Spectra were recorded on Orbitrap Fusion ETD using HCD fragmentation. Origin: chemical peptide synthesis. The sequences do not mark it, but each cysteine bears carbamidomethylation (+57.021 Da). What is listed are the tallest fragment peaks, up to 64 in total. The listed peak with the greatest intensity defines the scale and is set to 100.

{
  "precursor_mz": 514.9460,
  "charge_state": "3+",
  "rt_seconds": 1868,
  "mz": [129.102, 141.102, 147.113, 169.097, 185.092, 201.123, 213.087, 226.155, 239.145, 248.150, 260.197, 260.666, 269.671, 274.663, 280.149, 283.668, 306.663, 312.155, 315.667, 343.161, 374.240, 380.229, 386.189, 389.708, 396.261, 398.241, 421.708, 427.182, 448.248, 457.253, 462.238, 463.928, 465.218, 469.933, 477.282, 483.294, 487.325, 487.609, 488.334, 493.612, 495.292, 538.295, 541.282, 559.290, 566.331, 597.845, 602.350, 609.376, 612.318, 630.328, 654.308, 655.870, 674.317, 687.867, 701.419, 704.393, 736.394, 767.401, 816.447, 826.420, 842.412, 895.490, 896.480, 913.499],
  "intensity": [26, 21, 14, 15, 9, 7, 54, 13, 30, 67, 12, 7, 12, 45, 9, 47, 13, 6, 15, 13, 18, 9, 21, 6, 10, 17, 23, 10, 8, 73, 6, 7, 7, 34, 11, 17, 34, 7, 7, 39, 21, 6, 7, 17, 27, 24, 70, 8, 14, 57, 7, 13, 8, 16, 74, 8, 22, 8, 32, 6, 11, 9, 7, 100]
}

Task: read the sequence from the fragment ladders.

The precursor ion at m/z 514.9460 carries charge 3+, so its neutral mass is 1541.816 Da.

y ions in order from the C-terminus, measured from water plus a proton (19.018):
y1 147.113: +128.095 = K
y2 260.197: +113.084 = L/I
y3 374.240: +114.043 = N
y4 487.325: +113.085 = L/I
y5 602.350: +115.025 = D
y6 701.419: +99.069 = V
y7 816.447: +115.028 = D
y8 913.499: +97.052 = P
The gap from the last y ion to the whole peptide (MH+) is 629.32, which corresponds to an unassigned stretch

b series, read from the N-terminus, starting from a proton (1.007):
b2 169.097: +168.090 = possibly A + P
b4 396.261: +227.164 = possibly K + V
b5 483.294: +87.033 = S
b6 630.328: +147.034 = M(+15.99)
b8 842.412: +212.084 = possibly D + P

These singly charged ions give only part of the sequence: [168.090 Da][227.164 Da]SM[Oxidation]PDVDLNLK. Each L may be isoleucine.

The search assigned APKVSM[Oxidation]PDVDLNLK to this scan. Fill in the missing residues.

168.090 = AP (calculated 168.090)
227.164 = KV (calculated 227.163)
The peptide's calculated mass is 1541.812 Da.

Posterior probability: 99%
Fragment assignments:
  147.113 y1
  260.197 y2
  374.240 y3
  487.325 y4
  602.350 y5
  701.419 y6
  816.447 y7
  913.499 y8
  457.253 y8²⁺
  687.867 y12²⁺
  736.394 y13²⁺
  169.097 b2
  396.261 b4
  483.294 b5
  630.328 b6
  315.667 b6²⁺
  842.412 b8
  421.708 b8²⁺
  129.102 y1-H2O
  895.490 y8-H2O
  896.480 y8-NH3
  448.248 y8-H2O²⁺
  655.870 y12-CH4SO²⁺
  704.393 y13-CH4SO²⁺
  566.331 b6-CH4SO
  612.318 b6-H2O
  306.663 b6-H2O²⁺
  462.238 b9-H2O²⁺
  141.102 a2
  493.612 parent-CH4SO³⁺
  185.092 int(PD-CO)
  213.087 int(PD)
  226.155 int(PK)
  312.155 int(PDV)
  343.161 int(DLN)
  427.182 int(PDVD)
  559.290 int(PKVSM[Oxidation])
  654.308 int(PDVDLN)
  488.334 y4 M+1